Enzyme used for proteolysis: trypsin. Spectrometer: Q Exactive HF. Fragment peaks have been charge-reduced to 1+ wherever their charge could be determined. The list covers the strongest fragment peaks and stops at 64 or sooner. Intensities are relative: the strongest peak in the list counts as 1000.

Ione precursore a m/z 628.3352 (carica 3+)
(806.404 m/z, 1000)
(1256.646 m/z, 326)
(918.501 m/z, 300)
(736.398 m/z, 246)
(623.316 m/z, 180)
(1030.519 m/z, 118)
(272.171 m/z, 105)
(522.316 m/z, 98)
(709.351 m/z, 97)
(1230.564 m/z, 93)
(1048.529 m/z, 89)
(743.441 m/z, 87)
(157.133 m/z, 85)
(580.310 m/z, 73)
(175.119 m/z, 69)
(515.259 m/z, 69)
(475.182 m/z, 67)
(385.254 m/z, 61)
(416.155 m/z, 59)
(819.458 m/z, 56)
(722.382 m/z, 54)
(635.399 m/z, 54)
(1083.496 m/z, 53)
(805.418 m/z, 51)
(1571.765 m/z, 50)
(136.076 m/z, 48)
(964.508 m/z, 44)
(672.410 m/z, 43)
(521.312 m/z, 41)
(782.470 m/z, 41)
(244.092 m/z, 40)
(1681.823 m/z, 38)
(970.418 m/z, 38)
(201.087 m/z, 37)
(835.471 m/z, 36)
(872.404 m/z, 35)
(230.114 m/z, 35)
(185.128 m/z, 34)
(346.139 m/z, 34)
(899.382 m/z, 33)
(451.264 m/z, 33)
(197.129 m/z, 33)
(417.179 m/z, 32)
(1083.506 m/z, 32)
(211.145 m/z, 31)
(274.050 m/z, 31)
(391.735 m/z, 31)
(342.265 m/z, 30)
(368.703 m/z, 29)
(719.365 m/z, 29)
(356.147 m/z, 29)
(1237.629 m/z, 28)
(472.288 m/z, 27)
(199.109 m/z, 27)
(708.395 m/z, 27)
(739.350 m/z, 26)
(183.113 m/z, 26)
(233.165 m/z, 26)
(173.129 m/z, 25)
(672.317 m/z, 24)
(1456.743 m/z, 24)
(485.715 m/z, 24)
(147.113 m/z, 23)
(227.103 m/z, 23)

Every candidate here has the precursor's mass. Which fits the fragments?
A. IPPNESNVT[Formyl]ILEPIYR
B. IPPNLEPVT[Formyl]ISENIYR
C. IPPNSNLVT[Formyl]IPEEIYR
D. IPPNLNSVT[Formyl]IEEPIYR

The peptide is IPPNSNLVT[Formyl]IPEEIYR (C).

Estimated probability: 0.90
Fragment annotation: immonium Y at 136.076, y1 at 175.119, internal PE-CO at 199.109, b2 at 211.145, internal PE at 227.103, internal PEE at 356.147, y3 at 451.264, y4 at 580.310, b6 at 623.316, y5 at 709.351, b7-NH3 at 719.365, y12-H2O^2+ at 722.382, b7 at 736.398, y6 at 806.404, b8 at 835.471, b9 at 964.508, y8-H2O at 1030.519, y8 at 1048.529